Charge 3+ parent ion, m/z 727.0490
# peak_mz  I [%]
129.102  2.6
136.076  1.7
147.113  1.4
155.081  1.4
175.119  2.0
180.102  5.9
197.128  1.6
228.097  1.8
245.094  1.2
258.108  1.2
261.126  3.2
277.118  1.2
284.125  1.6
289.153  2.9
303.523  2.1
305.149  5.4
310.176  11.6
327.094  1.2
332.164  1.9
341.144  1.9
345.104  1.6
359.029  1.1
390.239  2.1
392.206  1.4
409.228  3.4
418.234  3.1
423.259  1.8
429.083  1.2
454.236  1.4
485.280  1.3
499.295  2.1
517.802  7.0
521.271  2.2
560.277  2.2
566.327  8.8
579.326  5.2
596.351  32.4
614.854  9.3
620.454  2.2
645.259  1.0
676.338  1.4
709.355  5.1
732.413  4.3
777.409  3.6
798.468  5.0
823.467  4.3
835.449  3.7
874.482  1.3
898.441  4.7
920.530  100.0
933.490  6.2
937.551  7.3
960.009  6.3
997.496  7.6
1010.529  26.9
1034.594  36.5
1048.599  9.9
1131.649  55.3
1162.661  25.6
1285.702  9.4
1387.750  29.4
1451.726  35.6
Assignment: LM(+15.99)AEGAEWLNKPVQPPGLGR
Estimated confidence: probable
Also possible: none
Elemental formula: C97H155N27O28S
Theoretical neutral mass: 2178.1256 Da
Cleavages seen: 8 of 19
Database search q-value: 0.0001
Protein: acetyl-CoA carboxytransferase (CHLRE_12g519100v5, A8J646)
Location: 436-455
Protein's organism: Chlamydomonas reinhardtii
Measured neutral mass: 2178.125 Da
Order not shown by the fragments: L1-M2, E4-L9, N10-K11, V13-Q14, P16-G19
Peak annotations:
- y9, 920.530
- y6, 596.351
- y11, 1162.661
- y18++, 960.009
- y6-NH3, 579.326
- y8, 823.467
- b2, 261.126
- y5, 499.295
- y1, 175.119
- b3, 332.164
- b2-CH4SO, 197.128
- internal-AEG, 258.108

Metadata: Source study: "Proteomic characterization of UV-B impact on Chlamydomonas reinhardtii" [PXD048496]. The biological source of the sample is Chlamydomonas reinhardtii. Cells disrupted with glass beads; membrane-enriched pellet solubilized in SDS/Laemmli, stacked in NuPAGE gel, in-gel trypsin digestion; nanoLC-MS/MS on a C18 column with 120-min gradient, Q Exactive HF, label-free. Protein digestion was performed with trypsin. Instrument = Q Exactive HF.